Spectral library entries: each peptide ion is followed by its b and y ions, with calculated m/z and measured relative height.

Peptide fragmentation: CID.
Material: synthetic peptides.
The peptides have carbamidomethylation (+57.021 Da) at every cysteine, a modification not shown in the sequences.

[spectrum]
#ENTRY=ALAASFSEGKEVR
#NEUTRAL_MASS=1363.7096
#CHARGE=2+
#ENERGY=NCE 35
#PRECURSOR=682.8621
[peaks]
mz 256.166 abund 13 b3
mz 274.187 abund 34 y2
mz 327.203 abund 5 b4
mz 359.198 abund 2 y6(2+)
mz 402.714 abund 2 y7(2+)
mz 403.230 abund 12 y3
mz 414.235 abund 3 b5
mz 476.248 abund 6 y8(2+)
mz 481.751 abund 1 b10(2+)
mz 519.764 abund 24 y9(2+)
mz 531.325 abund 6 y4
mz 546.272 abund 6 b11(2+)
mz 555.283 abund 45 y10(2+)
mz 561.303 abund 3 b6
mz 588.346 abund 32 y5
mz 590.801 abund 100 y11(2+)
mz 595.806 abund 1 b12(2+)
mz 647.344 abund 14 y12(2+)
mz 648.335 abund 2 b7
mz 717.389 abund 18 y6
mz 777.378 abund 2 b8
mz 804.421 abund 60 y7
mz 834.399 abund 2 b9
mz 951.489 abund 45 y8
mz 962.494 abund 5 b10
mz 1038.521 abund 59 y9
mz 1091.537 abund 39 b11
mz 1109.559 abund 18 y10
mz 1180.596 abund 18 y11
mz 1190.605 abund 8 b12
mz 1293.680 abund 1 y12

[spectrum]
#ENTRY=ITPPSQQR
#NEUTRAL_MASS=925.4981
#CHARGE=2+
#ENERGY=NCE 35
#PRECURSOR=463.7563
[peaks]
mz 175.119 abund 1 y1
mz 215.139 abund 3 b2
mz 259.638 abund 1 y4(2+)
mz 303.178 abund 1 y2
mz 308.164 abund 1 y5(2+)
mz 312.192 abund 1 b3
mz 356.690 abund 100 y6(2+)
mz 407.214 abund 1 y7(2+)
mz 409.245 abund 1 b4
mz 431.236 abund 1 y3
mz 496.277 abund 1 b5
mz 518.268 abund 1 y4
mz 615.321 abund 1 y5
mz 624.335 abund 1 b6
mz 712.374 abund 11 y6
mz 752.394 abund 1 b7
mz 813.421 abund 1 y7

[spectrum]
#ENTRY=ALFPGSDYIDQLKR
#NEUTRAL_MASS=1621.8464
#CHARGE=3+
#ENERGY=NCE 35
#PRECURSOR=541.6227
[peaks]
mz 175.119 abund 1 y1
mz 185.128 abund 4 b2
mz 272.682 abund 1 y4(2+)
mz 303.214 abund 1 y2
mz 330.195 abund 1 y5(2+)
mz 332.197 abund 9 b3
mz 416.298 abund 1 y3
mz 429.250 abund 1 b4
mz 468.269 abund 1 y7(2+)
mz 486.271 abund 1 b5
mz 544.357 abund 1 y4
mz 569.299 abund 1 y9(2+)
mz 573.303 abund 1 b6
mz 597.809 abund 2 y10(2+)
mz 646.336 abund 100 y11(2+)
mz 659.383 abund 1 y5
mz 719.870 abund 35 y12(2+)
mz 772.468 abund 1 y6
mz 776.412 abund 1 y13(2+)
mz 851.393 abund 1 b8
mz 935.531 abund 1 y7
mz 964.477 abund 1 b9
mz 1079.504 abund 1 b10
mz 1137.590 abund 1 y9
mz 1194.611 abund 1 y10

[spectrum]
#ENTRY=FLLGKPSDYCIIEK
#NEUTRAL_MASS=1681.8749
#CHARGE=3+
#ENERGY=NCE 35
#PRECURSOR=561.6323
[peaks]
mz 195.123 abund 1 y3(2+)
mz 261.160 abund 100 b2
mz 276.155 abund 2 y2
mz 280.184 abund 1 b5(2+)
mz 328.710 abund 1 b6(2+)
mz 331.681 abund 1 y5(2+)
mz 372.226 abund 1 b7(2+)
mz 374.244 abund 13 b3
mz 389.239 abund 3 y3
mz 413.212 abund 3 y6(2+)
mz 429.740 abund 2 b8(2+)
mz 431.265 abund 1 b4
mz 502.324 abund 5 y4
mz 511.271 abund 2 b9(2+)
mz 514.242 abund 1 y8(2+)
mz 591.287 abund 1 b10(2+)
mz 626.816 abund 6 y10(2+)
mz 647.829 abund 1 b11(2+)
mz 655.326 abund 90 y11(2+)
mz 662.354 abund 7 y5
mz 704.371 abund 2 b12(2+)
mz 743.445 abund 1 b7
mz 768.411 abund 47 y13(2+)
mz 768.892 abund 47 b13(2+)
mz 825.417 abund 6 y6
mz 858.472 abund 2 b8
mz 940.444 abund 1 y7
mz 1021.535 abund 1 b9
mz 1027.476 abund 1 y8
mz 1124.529 abund 14 y9
mz 1181.566 abund 1 b10
mz 1294.650 abund 1 b11

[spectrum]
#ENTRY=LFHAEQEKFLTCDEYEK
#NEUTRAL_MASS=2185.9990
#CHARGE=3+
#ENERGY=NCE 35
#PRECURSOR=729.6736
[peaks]
mz 235.132 abund 1 b4(2+)
mz 261.160 abund 4 b2
mz 276.155 abund 3 y2
mz 342.148 abund 1 y5(2+)
mz 363.682 abund 1 b6(2+)
mz 398.219 abund 23 b3
mz 428.203 abund 2 b7(2+)
mz 439.219 abund 8 y3
mz 469.256 abund 10 b4
mz 492.251 abund 12 b8(2+)
mz 529.229 abund 3 y8(2+)
mz 565.785 abund 34 b9(2+)
mz 568.261 abund 17 y4
mz 598.298 abund 10 b5
mz 602.763 abund 4 y9(2+)
mz 622.327 abund 56 b10(2+)
mz 666.811 abund 12 y10(2+)
mz 672.851 abund 21 b11(2+)
mz 683.288 abund 8 y5
mz 726.357 abund 1 b6
mz 752.866 abund 3 b12(2+)
mz 795.361 abund 8 y12(2+)
mz 810.380 abund 16 b13(2+)
mz 843.319 abund 24 y6
mz 855.400 abund 22 b7
mz 859.883 abund 34 y13(2+)
mz 874.901 abund 12 b14(2+)
mz 895.401 abund 100 y14(2+)
mz 944.367 abund 58 y7
mz 956.433 abund 6 b15(2+)
mz 963.931 abund 87 y15(2+)
mz 983.495 abund 13 b8
mz 1020.954 abund 8 b16(2+)
mz 1037.465 abund 6 y16(2+)
mz 1057.451 abund 26 y8
mz 1130.563 abund 6 b9
mz 1204.519 abund 17 y9
mz 1243.647 abund 3 b10
mz 1332.614 abund 1 y10
mz 1344.695 abund 1 b11
mz 1461.657 abund 1 y11
mz 1718.758 abund 1 y13

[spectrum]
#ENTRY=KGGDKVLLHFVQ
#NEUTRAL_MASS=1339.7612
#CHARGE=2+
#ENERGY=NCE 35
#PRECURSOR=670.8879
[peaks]
mz 243.145 abund 17 b3
mz 246.145 abund 4 y2
mz 293.171 abund 2 b6(2+)
mz 358.172 abund 13 b4
mz 393.213 abund 6 y3
mz 406.255 abund 2 b8(2+)
mz 428.258 abund 7 y7(2+)
mz 474.785 abund 5 b9(2+)
mz 486.267 abund 25 b5
mz 492.305 abund 6 y8(2+)
mz 530.272 abund 7 y4
mz 548.319 abund 13 b10(2+)
mz 578.330 abund 16 y10(2+)
mz 585.336 abund 19 b6
mz 597.853 abund 100 b11(2+)
mz 606.840 abund 34 y11(2+)
mz 643.356 abund 64 y5
mz 698.420 abund 4 b7
mz 756.440 abund 4 y6
mz 811.504 abund 10 b8
mz 855.509 abund 6 y7
mz 948.562 abund 6 b9
mz 983.604 abund 7 y8
mz 1095.631 abund 7 b10
mz 1098.631 abund 11 y9
mz 1155.652 abund 1 y10
mz 1194.699 abund 44 b11
mz 1212.674 abund 4 y11

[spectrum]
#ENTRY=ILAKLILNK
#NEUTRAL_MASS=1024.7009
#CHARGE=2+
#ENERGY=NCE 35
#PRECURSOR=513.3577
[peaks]
mz 147.113 abund 10 y1
mz 227.175 abund 36 b2
mz 244.166 abund 6 y4(2+)
mz 261.156 abund 13 y2
mz 270.199 abund 1 b5(2+)
mz 298.213 abund 7 b3
mz 364.755 abund 3 y6(2+)
mz 374.240 abund 14 y3
mz 383.283 abund 3 b7(2+)
mz 400.274 abund 49 y7(2+)
mz 426.307 abund 10 b4
mz 456.816 abund 58 y8(2+)
mz 487.324 abund 22 y4
mz 539.392 abund 16 b5
mz 600.408 abund 49 y5
mz 652.476 abund 18 b6
mz 728.503 abund 24 y6
mz 765.560 abund 29 b7
mz 799.540 abund 100 y7
mz 879.603 abund 66 b8
mz 912.624 abund 6 y8

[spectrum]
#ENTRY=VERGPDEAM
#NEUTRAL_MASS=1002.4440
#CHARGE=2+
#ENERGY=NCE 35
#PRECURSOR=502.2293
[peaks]
mz 150.058 abund 18 y1
mz 221.095 abund 20 y2
mz 229.118 abund 7 b2
mz 270.150 abund 2 b5(2+)
mz 327.664 abund 10 b6(2+)
mz 350.138 abund 5 y3
mz 385.219 abund 12 b3
mz 388.174 abund 1 y7(2+)
mz 392.185 abund 10 b7(2+)
mz 427.704 abund 97 b8(2+)
mz 442.241 abund 4 b4
mz 452.695 abund 4 y8(2+)
mz 465.165 abund 1 y4
mz 539.294 abund 1 b5
mz 562.218 abund 3 y5
mz 619.239 abund 8 y6
mz 654.321 abund 23 b6
mz 775.340 abund 19 y7
mz 783.363 abund 52 b7
mz 854.400 abund 100 b8
mz 904.383 abund 3 y8

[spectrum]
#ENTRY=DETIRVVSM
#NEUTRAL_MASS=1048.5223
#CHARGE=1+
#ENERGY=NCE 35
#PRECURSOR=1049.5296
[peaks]
mz 336.159 abund 1 y3
mz 346.124 abund 2 b3
mz 435.227 abund 1 y4
mz 459.209 abund 1 b4
mz 591.328 abund 3 y5
mz 615.310 abund 13 b5
mz 704.412 abund 6 y6
mz 714.378 abund 4 b6
mz 805.460 abund 32 y7
mz 813.446 abund 6 b7
mz 900.479 abund 19 b8
mz 934.503 abund 100 y8

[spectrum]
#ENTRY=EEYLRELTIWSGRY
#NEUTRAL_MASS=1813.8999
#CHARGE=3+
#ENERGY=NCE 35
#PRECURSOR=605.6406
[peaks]
mz 182.081 abund 7 y1
mz 198.106 abund 1 y3(2+)
mz 259.092 abund 1 b2
mz 334.661 abund 18 y5(2+)
mz 338.182 abund 1 y2
mz 346.174 abund 1 b5(2+)
mz 391.203 abund 13 y6(2+)
mz 395.204 abund 34 y3
mz 422.156 abund 2 b3
mz 441.727 abund 5 y7(2+)
mz 467.237 abund 2 b7(2+)
mz 482.236 abund 54 y4
mz 498.269 abund 11 y8(2+)
mz 517.761 abund 16 b8(2+)
mz 535.240 abund 7 b4
mz 574.303 abund 31 b9(2+)
mz 640.841 abund 7 y10(2+)
mz 667.343 abund 11 b10(2+)
mz 668.315 abund 100 y5
mz 691.341 abund 3 b5
mz 697.383 abund 5 y11(2+)
mz 710.859 abund 33 b11(2+)
mz 739.370 abund 1 b12(2+)
mz 778.915 abund 16 y12(2+)
mz 781.399 abund 14 y6
mz 817.420 abund 24 b13(2+)
mz 820.384 abund 2 b6
mz 843.436 abund 3 y13(2+)
mz 882.447 abund 15 y7
mz 933.468 abund 5 b7
mz 995.531 abund 2 y8
mz 1034.515 abund 7 b8
mz 1124.573 abund 1 y9
mz 1147.599 abund 6 b9

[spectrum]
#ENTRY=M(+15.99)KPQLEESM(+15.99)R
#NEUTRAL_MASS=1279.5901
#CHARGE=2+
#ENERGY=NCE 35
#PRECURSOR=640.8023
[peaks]
mz 276.138 abund 17 b2
mz 322.154 abund 1 y2
mz 372.191 abund 1 b6(2+)
mz 373.190 abund 1 b3
mz 390.681 abund 1 y6(2+)
mz 409.186 abund 5 y3
mz 436.713 abund 1 b7(2+)
mz 454.711 abund 1 y7(2+)
mz 480.229 abund 1 b8(2+)
mz 501.249 abund 1 b4
mz 503.237 abund 17 y8(2+)
mz 538.229 abund 6 y4
mz 553.746 abund 1 b9(2+)
mz 567.285 abund 2 y9(2+)
mz 614.333 abund 3 b5
mz 667.272 abund 6 y5
mz 743.376 abund 3 b6
mz 780.356 abund 5 y6
mz 872.418 abund 4 b7
mz 908.414 abund 2 y7
mz 959.450 abund 1 b8
mz 1005.467 abund 100 y8
mz 1106.486 abund 1 b9
mz 1133.562 abund 1 y9

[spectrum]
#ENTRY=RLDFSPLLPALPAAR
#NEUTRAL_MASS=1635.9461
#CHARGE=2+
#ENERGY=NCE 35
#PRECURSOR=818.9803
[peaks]
mz 246.156 abund 1 y2
mz 270.192 abund 4 b2
mz 317.193 abund 1 y3
mz 348.214 abund 1 y7(2+)
mz 385.219 abund 46 b3
mz 414.246 abund 6 y4
mz 415.232 abund 2 b7(2+)
mz 461.298 abund 1 y9(2+)
mz 471.774 abund 3 b8(2+)
mz 520.300 abund 3 b9(2+)
mz 527.330 abund 5 y5
mz 532.288 abund 9 b4
mz 553.340 abund 1 y11(2+)
mz 555.819 abund 1 b10(2+)
mz 598.367 abund 2 y6
mz 612.361 abund 1 b11(2+)
mz 619.320 abund 8 b5
mz 684.388 abund 2 y13(2+)
mz 695.420 abund 23 y7
mz 696.406 abund 7 b13(2+)
mz 716.373 abund 3 b6
mz 731.924 abund 2 b14(2+)
mz 808.504 abund 6 y8
mz 829.457 abund 7 b7
mz 921.588 abund 2 y9
mz 942.541 abund 29 b8
mz 1018.641 abund 26 y10
mz 1039.594 abund 2 b9
mz 1105.673 abund 19 y11
mz 1110.631 abund 9 b10
mz 1223.715 abund 30 b11
mz 1252.741 abund 100 y12
mz 1320.767 abund 1 b12
mz 1367.768 abund 9 y13
mz 1391.805 abund 2 b13
mz 1462.842 abund 15 b14
mz 1480.852 abund 9 y14